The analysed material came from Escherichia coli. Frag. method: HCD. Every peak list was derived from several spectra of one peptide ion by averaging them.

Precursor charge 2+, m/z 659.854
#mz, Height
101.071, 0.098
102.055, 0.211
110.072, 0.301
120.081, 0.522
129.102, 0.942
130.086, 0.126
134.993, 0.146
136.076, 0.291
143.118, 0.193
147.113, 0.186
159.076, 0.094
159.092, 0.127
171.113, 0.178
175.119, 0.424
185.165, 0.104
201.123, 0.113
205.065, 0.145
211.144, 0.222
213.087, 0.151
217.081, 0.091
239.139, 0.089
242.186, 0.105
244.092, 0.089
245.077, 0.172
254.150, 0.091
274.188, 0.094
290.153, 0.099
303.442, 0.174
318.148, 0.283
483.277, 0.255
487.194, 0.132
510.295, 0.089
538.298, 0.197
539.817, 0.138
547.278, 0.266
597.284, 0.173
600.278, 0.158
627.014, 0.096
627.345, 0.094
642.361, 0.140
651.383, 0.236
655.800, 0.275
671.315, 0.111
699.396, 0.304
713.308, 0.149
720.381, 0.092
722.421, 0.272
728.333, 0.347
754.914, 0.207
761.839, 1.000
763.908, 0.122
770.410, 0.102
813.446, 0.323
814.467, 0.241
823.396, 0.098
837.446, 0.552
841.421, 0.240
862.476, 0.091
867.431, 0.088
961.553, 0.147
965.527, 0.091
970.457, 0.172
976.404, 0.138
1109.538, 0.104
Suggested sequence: Q[-17.0265]EIKDALSYLR (high, 99%)
Modifications: cyclisation to pyroglutamate on Q1 | Molecular formula: C59H95N15O19 | Explained intensity: 22% | Backbone bonds with an ion: 7 of 10 | Residues the ladder does not order: Q1-E2, S8-L10
Ions assigned: y1 at 175.12 | y4 at 538.30 | y5 at 651.38 | y6 at 722.42 | y7 at 837.45 | y8^2 at 483.28 | y9^2 at 539.82 | b5 at 597.28 | a2 at 213.09 | E immonium at 102.06 | Y immonium at 136.08